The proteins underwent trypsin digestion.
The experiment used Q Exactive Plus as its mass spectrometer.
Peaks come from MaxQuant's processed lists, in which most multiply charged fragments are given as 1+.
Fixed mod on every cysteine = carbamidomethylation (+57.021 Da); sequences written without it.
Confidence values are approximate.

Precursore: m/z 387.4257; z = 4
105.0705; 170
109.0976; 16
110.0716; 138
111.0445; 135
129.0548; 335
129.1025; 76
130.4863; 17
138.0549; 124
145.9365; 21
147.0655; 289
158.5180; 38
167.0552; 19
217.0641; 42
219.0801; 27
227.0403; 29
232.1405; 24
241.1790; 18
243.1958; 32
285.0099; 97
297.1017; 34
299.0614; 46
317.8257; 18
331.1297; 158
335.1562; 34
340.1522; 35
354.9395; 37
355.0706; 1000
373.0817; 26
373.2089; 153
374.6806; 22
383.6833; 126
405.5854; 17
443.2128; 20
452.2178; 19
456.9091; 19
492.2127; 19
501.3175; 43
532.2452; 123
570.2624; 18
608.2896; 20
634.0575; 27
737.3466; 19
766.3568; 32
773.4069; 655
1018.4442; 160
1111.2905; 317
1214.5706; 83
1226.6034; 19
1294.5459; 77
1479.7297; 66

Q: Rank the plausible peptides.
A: AM(+15.99)NPVDHPHGGGEGR - secure, 99%

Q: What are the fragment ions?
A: {"110.0716": "Imm-H", "219.0801": "b2+", "232.1405": "y2+", "335.1562": "y7++", "340.1522": "y10+++", "374.6806": "y8-H2O++", "383.6833": "y8++", "443.2128": "y9-H2O++", "452.2178": "y9++", "532.2452": "y6+", "766.3568": "y8+", "1018.4442": "y10+", "1214.5706": "y12+"}

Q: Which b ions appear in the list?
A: b2.